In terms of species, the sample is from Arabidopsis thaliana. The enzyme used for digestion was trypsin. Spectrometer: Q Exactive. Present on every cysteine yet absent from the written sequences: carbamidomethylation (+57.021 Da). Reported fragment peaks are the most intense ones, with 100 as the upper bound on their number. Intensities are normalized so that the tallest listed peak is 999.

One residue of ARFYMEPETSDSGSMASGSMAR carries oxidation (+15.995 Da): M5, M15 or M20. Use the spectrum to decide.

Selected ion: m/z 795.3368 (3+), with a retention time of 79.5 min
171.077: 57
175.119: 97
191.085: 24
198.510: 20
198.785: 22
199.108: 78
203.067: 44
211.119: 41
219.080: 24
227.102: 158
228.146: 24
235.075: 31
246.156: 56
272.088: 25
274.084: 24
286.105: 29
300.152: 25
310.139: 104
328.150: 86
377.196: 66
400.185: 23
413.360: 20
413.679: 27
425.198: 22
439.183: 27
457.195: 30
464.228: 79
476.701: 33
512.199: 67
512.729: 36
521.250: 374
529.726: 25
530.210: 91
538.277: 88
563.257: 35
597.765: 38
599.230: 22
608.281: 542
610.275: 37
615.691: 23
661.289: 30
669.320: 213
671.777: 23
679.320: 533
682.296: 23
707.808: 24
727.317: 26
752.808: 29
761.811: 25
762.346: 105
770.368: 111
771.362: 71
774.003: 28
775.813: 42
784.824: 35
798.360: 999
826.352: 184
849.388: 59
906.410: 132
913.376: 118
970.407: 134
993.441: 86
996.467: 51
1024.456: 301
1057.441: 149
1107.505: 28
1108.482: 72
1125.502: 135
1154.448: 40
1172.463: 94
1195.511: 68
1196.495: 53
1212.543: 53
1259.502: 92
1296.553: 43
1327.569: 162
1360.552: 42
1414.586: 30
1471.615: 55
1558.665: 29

Looking at y4+ at 464.228, y6+ at 608.281 and y7+ at 679.320, the match is with M15, not with M20. Agreement with b5+ at 669.320, b6+ at 798.360 and b8+ at 1024.456 is found for M15 but not for M5. The modified residue is M15: ARFYMEPETSDSGSM(ox)ASGSMAR.

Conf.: very strong, 99%
Assigned peaks:
mz,ion
175.119,y1+
246.156,y2+
377.196,y3+
464.228,y4+
521.250,y5+
608.281,y6+
679.320,y7+
826.352,y8+
413.679,y8++
913.376,y9+
457.195,y9++
970.407,y10+
1057.441,y11+
1172.463,y12+
1259.502,y13+
1360.552,y14+
228.146,b2+
538.277,b4+
669.320,b5+
798.360,b6+
1024.456,b8+
512.729,b8++
1125.502,b9+
563.257,b9++
1212.543,b10+
1327.569,b11+
1414.586,b12+
707.808,b12++
1471.615,b13+
1558.665,b14+
849.388,y9-CH4SO+
425.198,y9-CH4SO++
906.410,y10-CH4SO+
476.701,y10-H2O++
993.441,y11-CH4SO+
1154.448,y12-H2O+
1296.553,y14-CH4SO+
671.777,y14-H2O++
784.824,y16-H2O++
211.119,b2-NH3+
1107.505,b9-H2O+
1108.482,b9-NH3+
1195.511,b10-NH3+
597.765,b10-H2O++
727.317,b13-H2O++
770.368,a6+
996.467,a8+
774.003,parent-CH4SO+++
191.085,M(ox)A-CO internal
199.108,EP-CO internal
203.067,SD internal
219.080,M(ox)A internal
227.102,EP internal
235.075,SM(ox) internal
310.139,PET-H2O internal
328.150,PET internal
530.210,PETSD internal